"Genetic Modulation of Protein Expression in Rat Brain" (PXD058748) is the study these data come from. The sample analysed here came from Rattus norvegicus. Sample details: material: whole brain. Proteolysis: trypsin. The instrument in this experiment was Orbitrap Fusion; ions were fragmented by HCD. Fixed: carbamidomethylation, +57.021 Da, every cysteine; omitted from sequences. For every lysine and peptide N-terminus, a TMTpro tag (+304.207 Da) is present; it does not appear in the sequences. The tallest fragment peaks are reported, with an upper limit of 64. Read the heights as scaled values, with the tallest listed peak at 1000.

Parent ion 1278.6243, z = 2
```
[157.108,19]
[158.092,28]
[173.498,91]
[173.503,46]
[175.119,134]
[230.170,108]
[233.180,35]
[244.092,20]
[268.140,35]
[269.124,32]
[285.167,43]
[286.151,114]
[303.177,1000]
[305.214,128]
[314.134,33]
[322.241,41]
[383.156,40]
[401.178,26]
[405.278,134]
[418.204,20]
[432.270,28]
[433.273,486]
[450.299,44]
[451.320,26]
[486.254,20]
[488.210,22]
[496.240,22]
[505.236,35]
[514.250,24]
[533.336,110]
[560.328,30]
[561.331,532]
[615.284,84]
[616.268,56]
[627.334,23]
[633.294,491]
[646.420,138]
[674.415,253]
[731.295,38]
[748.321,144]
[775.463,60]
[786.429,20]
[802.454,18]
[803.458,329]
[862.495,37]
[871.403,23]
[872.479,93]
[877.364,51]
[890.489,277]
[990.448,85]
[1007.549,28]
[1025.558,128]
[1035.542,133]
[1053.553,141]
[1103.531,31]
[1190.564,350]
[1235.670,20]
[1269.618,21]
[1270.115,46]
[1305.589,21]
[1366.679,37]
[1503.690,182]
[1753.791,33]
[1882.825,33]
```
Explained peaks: 175.12 y1 +R | 303.18 y2 +Q | 418.20 y3 +D | 505.24 y4 +S | 633.29 y5 +Q | 748.32 y6 +D | 877.36 y7 +E | 990.45 y8 +L | 1103.53 y9 +I | 1190.56 y10 +S | 1305.59 y11 +D | 1503.69 y13 +PT | 1753.79 y15 +SY | 1882.83 y16 +E | 433.27 b1 +Q | 561.33 b2 +Q | 674.42 b3 +I | 803.46 b4 +E | 890.49 b5 +S | 1053.55 b6 +Y | 1366.68 b9 +PTD | 157.11 y1-H2O | 158.09 y1-NH3 | 285.17 y2-H2O | 286.15 y2-NH3 | 401.18 y3-NH3 | 488.21 y4-NH3 | 615.28 y5-H2O | 616.27 y5-NH3 | 731.30 y6-NH3 | 786.43 b4-NH3 | 872.48 b5-H2O | 1035.54 b6-H2O | 405.28 a1 | 533.34 a2 | 646.42 a3 | 775.46 a4 | 862.50 a5 | 1025.56 a6 | 1269.62 precursor-H2O(2+) | 1270.12 precursor-NH3(2+) | 244.09 internal-DQ | 314.13 internal-PTD | 514.25 internal-PTDSI | 627.33 internal-PTDSIL | 305.21 cleaved tag
Candidate: QQIESYPTDSILEDQSDQR
Assignment confidence: 99%
Mods: only the fixed ones | Formula: C101[13C]7H171N27[15N]2O42 | Theoretical neutral mass: 2555.2312 Da | Intensity explained: 90% | Backbone bonds with an ion: 17 of 18 | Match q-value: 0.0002 | Taxon: Rattus norvegicus | Precursor neutral mass: 2555.234 Da